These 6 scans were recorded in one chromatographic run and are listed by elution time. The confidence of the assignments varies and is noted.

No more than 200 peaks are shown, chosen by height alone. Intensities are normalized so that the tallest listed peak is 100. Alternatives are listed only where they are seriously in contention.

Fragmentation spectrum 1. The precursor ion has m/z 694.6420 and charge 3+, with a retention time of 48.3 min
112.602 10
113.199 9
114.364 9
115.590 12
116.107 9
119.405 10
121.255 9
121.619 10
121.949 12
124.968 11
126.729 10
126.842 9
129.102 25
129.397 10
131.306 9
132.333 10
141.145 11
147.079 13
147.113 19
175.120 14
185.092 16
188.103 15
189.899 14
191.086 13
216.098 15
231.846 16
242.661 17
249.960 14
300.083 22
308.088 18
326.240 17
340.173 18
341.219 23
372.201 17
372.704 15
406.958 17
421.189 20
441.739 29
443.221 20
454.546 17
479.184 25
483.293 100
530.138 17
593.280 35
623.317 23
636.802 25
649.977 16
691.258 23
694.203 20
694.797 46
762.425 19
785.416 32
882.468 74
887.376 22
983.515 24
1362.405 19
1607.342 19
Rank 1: NS[+79.9663]RPSS[+79.9663]PVNTPSSQPPAAK
Conf.: moderate, 65%
Alternatives: NS[+79.9663]RPS[+79.9663]SPVNTPSSQPPAAK (very weak, 15%); NSRPS[+79.9663]S[+79.9663]PVNTPSSQPPAAK (very weak, 5%)
Assignments under the best match: 147.113 [y1], 483.293 [y5], 785.416 [y8], 882.468 [y9], 441.739 [y9(2+)], 983.515 [y10], 129.102 [y1-H2O], 340.173 [b3-H3PO4], 691.258 [b6-H3PO4], 887.376 [b8-H3PO4]

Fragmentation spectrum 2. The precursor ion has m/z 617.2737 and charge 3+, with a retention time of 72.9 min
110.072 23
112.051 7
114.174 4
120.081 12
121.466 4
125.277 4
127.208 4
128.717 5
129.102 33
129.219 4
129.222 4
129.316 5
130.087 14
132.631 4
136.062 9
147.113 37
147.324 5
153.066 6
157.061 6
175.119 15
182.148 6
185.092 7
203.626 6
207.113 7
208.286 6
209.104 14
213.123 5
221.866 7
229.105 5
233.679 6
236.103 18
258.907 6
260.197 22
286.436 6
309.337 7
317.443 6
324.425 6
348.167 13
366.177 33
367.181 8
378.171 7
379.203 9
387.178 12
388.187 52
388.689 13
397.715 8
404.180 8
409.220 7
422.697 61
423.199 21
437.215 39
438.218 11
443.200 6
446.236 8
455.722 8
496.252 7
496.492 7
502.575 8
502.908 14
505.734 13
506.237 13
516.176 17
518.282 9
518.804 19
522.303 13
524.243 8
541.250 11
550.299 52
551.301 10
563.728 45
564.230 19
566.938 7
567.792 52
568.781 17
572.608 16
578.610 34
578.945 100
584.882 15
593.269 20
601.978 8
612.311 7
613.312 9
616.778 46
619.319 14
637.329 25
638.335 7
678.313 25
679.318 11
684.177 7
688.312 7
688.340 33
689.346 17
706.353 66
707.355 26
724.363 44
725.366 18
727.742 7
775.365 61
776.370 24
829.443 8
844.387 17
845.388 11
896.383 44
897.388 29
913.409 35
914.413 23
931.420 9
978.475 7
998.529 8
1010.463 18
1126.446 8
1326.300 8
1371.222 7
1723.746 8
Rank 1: LDHALSSPSS[+79.9663]PC[+57.0215]EEIK
Conf.: very strong, 98%
Alternatives: none
Assignments: 147.113 [y1], 260.197 [y2], 518.282 [y4], 678.313 [y5], 775.365 [y6], 388.187 [y6(2+)], 1126.446 [y9], 563.728 [y9(2+)], 366.177 [b3], 437.215 [b4], 550.299 [b5], 637.329 [b6], 724.363 [b7], 129.102 [y1-H2O], 130.087 [y1-NH3], 844.387 [y7-H3PO4], 422.697 [y7-H3PO4(2+)], 931.420 [y8-H3PO4], 348.167 [b3-H2O], 619.319 [b6-H2O], 706.353 [b7-H2O], 409.220 [a4], 522.303 [a5], 185.092 [internal-SP], 209.104 [internal-HA], 516.176 [internal-PC[+57.0215]EE], 110.072 [imm H], 367.181 [b3 iso1], 388.689 [y6(2+) iso1], 423.199 [y7-H3PO4(2+) iso1], 438.218 [b4 iso1], 551.301 [b5 iso1], 564.230 [y9(2+) iso1], 638.335 [b6 iso1], 679.318 [y5 iso1], 707.355 [b7-H2O iso1], 725.366 [b7 iso1], 776.370 [y6 iso1], 845.388 [y7-H3PO4 iso1]

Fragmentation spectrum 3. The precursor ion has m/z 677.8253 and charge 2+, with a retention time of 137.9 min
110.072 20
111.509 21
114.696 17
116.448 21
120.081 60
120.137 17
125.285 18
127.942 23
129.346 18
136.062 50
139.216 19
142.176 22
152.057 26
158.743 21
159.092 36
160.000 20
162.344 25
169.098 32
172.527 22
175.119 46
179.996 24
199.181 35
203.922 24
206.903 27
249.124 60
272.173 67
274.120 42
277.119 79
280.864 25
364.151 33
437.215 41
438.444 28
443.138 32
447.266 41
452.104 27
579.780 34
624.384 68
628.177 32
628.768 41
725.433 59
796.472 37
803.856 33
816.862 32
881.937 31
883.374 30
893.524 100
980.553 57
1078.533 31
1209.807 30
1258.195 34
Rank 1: FESPATGILS[+79.9663]PR
Conf.: very strong, 99%
Alternatives: none
Assignments: 175.119 [y1], 272.173 [y2], 1078.533 [y10], 277.119 [b2], 364.151 [b3], 624.384 [y6-H3PO4], 725.433 [y7-H3PO4], 796.472 [y8-H3PO4], 893.524 [y9-H3PO4], 447.266 [y9-H3PO4(2+)], 980.553 [y10-H3PO4], 249.124 [a2], 169.098 [internal-PA], 120.081 [imm F]

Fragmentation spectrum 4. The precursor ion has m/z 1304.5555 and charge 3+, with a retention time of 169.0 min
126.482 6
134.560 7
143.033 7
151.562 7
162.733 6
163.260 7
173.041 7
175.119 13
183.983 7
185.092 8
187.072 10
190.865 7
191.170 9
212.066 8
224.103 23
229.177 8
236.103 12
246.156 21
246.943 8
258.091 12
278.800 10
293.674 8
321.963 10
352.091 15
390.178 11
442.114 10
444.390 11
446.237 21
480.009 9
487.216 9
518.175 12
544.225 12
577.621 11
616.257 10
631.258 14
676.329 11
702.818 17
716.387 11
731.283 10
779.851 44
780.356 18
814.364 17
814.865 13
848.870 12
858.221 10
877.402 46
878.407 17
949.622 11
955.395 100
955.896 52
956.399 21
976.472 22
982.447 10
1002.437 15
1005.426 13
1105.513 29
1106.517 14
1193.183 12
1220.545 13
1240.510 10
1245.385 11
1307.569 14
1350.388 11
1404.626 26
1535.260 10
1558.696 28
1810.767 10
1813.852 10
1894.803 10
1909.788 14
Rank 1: DAEDLSPC[+57.0215]LPSSSQEDTAVPSS[+79.9663]PGPSDEVSNTEAEAR
Conf.: strong, 85%
Alternatives: none
Assignments: 175.119 [y1], 246.156 [y2], 446.237 [y4], 676.329 [y6], 877.402 [y8], 976.472 [y9], 1105.513 [y10], 1220.545 [y11], 1307.569 [y12], 1404.626 [y13], 702.818 [y13(2+)], 1558.696 [y15], 779.851 [y15(2+)], 1909.788 [y18], 955.395 [y18(2+)], 187.072 [b2], 544.225 [b5], 631.258 [b6], 814.364 [y16-H3PO4(2+)], 185.092 [internal-SP], 258.091 [internal-PC[+57.0215]], 352.091 [internal-PSS[+79.9663]], 487.216 [internal-PSSSQ], 616.257 [internal-PSSSQE], 780.356 [y15(2+) iso1], 814.865 [y16-H3PO4(2+) iso1], 878.407 [y8 iso1], 955.896 [y18(2+) iso1], 956.399 [y18(2+) iso2], 1106.517 [y10 iso1]

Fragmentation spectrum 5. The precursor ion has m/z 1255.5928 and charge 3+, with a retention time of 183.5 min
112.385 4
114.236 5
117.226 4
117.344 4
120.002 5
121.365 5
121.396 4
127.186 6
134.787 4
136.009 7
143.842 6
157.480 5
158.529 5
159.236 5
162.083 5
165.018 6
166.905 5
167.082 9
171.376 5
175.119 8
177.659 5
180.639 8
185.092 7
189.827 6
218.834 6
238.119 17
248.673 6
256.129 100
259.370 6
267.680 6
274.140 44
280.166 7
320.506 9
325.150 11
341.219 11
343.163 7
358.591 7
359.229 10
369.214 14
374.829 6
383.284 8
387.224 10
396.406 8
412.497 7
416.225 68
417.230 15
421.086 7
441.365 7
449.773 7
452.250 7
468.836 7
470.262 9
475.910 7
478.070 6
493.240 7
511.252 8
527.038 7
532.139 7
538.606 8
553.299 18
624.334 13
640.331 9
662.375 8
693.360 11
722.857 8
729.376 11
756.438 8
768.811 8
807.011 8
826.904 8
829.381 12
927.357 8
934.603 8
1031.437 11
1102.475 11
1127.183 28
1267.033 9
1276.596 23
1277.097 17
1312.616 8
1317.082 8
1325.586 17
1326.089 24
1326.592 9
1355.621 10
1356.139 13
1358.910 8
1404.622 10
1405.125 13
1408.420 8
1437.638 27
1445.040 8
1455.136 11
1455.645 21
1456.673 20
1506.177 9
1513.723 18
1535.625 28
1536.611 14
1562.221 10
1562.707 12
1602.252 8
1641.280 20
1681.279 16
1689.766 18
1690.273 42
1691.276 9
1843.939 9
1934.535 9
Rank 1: SSVLPSALTTSAPSSAVSVVSSVDPTHASDTGGES[+79.9663]PGSR
Conf.: moderate, 75%
Alternatives: SSVLPSALTTSAPSSAVSVVSSVDPTHASDT[+79.9663]GGESPGSR (very weak, 15%)
Assignments under the best match: 175.119 [y1], 416.225 [y4], 927.357 [y9], 1535.625 [y15], 1325.586 [y27(2+)], 1404.622 [y29(2+)], 1455.136 [y30(2+)], 1562.221 [y32(2+)], 1689.766 [y35(2+)], 274.140 [b3], 387.224 [b4], 829.381 [y9-H3PO4], 1031.437 [y11-H3PO4], 1102.475 [y12-H3PO4], 1437.638 [y15-H3PO4], 1276.596 [y27-H3PO4(2+)], 1317.082 [y27-NH3(2+)], 1355.621 [y29-H3PO4(2+)], 1456.673 [y31-H3PO4(2+)], 256.129 [b3-H2O], 369.214 [b4-H2O], 553.299 [b6-H2O], 624.334 [b7-H2O], 359.229 [a4], 167.082 [internal-PS-H2O], 185.092 [internal-PS], 343.163 [internal-SAPS], 470.262 [internal-PSALT], 417.230 [y4 iso1], 1277.097 [y27-H3PO4(2+) iso1], 1326.089 [y27(2+) iso1], 1326.592 [y27(2+) iso2], 1405.125 [y29(2+) iso1], 1455.645 [y30(2+) iso1], 1690.273 [y35(2+) iso1]

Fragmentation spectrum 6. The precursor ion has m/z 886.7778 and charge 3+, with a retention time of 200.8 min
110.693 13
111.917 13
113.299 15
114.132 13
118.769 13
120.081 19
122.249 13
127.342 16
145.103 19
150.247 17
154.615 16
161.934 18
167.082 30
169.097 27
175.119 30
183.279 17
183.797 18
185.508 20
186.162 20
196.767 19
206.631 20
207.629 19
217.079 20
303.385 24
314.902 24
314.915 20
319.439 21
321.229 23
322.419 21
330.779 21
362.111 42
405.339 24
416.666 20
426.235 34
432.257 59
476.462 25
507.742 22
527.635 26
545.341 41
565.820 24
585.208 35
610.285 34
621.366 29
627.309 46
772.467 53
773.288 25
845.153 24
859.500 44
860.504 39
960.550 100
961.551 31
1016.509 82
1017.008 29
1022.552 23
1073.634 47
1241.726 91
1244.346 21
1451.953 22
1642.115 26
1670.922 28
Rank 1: NSPSLQPPS[+79.9663]PGSSTPALTSGGILGLSR
Conf.: weak, 60%
Alternatives: NSPSLQPPSPGSST[+79.9663]PALTSGGILGLSR (very weak, 10%); NSPSLQPPSPGS[+79.9663]STPALTSGGILGLSR (very weak, 10%); NSPSLQPPSPGSS[+79.9663]TPALTSGGILGLSR (very weak, 5%)
Assignments under the best match: 175.119 [y1], 432.257 [y4], 545.341 [y5], 772.467 [y8], 859.500 [y9], 960.550 [y10], 1073.634 [y11], 1241.726 [y13], 621.366 [y13(2+)], 1670.922 [y18], 1016.509 [y21(2+)], 627.309 [b6], 207.629 [y4-H2O(2+)], 610.285 [b6-NH3], 169.097 [internal-PA], 362.111 [internal-PPS[+79.9663]], 426.235 [internal-PSLQ], 860.504 [y9 iso1], 961.551 [y10 iso1], 1017.008 [y21(2+) iso1]

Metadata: Source species: Mus musculus. The study asks how loss of the nuclear-envelope phosphatase CTDNEP1 drives MYC-amplified medulloblastoma. Label-free phosphoproteomics compared primary cerebellar neural progenitor cells from Ctdnep1 conditional knockout mice with control mice to find candidate CTDNEP1 substrates. Primary cerebellar neural progenitor cells, trypsin digestion, phosphopeptide analysis; nano-LC (EASY-nLC 1200, PepMap C18, 260 min gradient) on Orbitrap Fusion Lumos, data-dependent HCD MS/MS, label-free; PEAKS Studio 8.5. Experimental condition: material: cerebellar neural progenitor cells (primary culture); extract: phosphopeptides. Digest: trypsin.